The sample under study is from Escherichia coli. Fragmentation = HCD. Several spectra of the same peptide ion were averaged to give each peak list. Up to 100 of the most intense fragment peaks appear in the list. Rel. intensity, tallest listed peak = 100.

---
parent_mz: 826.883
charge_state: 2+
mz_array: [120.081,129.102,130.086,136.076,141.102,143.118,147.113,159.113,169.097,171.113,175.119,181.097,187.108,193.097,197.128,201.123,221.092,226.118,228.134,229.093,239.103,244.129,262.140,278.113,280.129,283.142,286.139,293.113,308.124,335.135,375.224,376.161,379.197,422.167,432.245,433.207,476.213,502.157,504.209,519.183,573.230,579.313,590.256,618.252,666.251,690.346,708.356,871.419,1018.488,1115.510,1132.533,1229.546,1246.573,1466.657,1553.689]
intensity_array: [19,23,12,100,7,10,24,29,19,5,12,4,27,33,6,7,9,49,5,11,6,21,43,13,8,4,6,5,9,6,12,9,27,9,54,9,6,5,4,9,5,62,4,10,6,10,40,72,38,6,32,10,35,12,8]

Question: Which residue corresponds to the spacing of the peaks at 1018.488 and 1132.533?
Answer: The residue matching the gap of 114.045 is asparagine (N), residue mass 114.043.

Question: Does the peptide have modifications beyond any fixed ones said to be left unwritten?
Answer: No reportable modification.

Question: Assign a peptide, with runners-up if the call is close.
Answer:
- VSGYNNFYEFGLDK, confident

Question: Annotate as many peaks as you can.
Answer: 147.113 y1; 262.140 y2; 375.224 y3; 432.245 y4; 579.313 y5; 708.356 y6; 871.419 y7; 1018.488 y8; 1132.533 y9; 1246.573 y10; 1466.657 y12; 1553.689 y13; 187.108 b2; 244.129 b3; 129.102 y1-H2O; 130.086 y1-NH3; 690.346 y6-H2O; 1115.510 y9-NH3; 1229.546 y10-NH3; 169.097 b2-H2O; 226.118 b3-H2O; 504.209 b5-NH3; 618.252 b6-NH3; 159.113 a2; 143.118 int(GL-CO); 171.113 int(GL); 193.097 int(GY-CO); 221.092 int(GY); 229.093 int(NN); 278.113 int(YN); 286.139 int(GLD); 293.113 int(YE); 308.124 int(SGY); 335.135 int(GYN); 376.161 int(NNF); 422.167 int(SGYN); 433.207 int(FGLD); 120.081 immonium F; 136.076 immonium Y